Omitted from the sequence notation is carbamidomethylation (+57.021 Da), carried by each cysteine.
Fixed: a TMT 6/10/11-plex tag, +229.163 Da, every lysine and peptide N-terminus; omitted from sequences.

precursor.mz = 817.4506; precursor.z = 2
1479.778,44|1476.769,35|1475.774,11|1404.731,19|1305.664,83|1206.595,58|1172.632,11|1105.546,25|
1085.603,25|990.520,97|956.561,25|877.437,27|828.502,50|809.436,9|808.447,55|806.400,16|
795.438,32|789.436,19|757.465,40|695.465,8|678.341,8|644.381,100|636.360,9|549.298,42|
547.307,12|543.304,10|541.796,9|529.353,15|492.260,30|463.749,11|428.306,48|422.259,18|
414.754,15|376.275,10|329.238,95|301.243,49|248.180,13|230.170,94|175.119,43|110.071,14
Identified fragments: 175.119 = y1; 549.298 = y5; 678.341 = y6; 806.400 = y7; 877.437 = y8; 990.520 = y9; 1105.546 = y10; 1206.595 = y11; 1305.664 = y12; 329.238 = b1; 428.306 = b2; 529.353 = b3; 644.381 = b4; 757.465 = b5; 828.502 = b6; 956.561 = b7; 1085.603 = b8; 1172.632 = b9; 301.243 = a1; 808.447 = precursor-H2O(2+); 230.170 = intact tag
Top hit: VVTDLAQESSTVR [near certain]
PTMs: only the fixed ones
Molecular formula: C66[13C]4H121N18[15N]O25
Monoisotopic mass: 1632.8886 Da
Mass error: -1.2 ppm
Intensity explained: 75%
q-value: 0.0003
Organism: Chaetomium thermophilum
Observed mass: 1632.887 Da
Stretches of unproven order: S10-V12

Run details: The sample originates from Thermochaetoides thermophila. The sample: strain: CGMCC 3.17990; material: mycelium; medium: CCM medium; time: 3 days growth; temperature: 30, 50 and 55 °C mixed in one TMT set; fraction: 13. The peptides come from proteins digested with trypsin. The spectra come from Q Exactive Plus, and fragmentation was by HCD.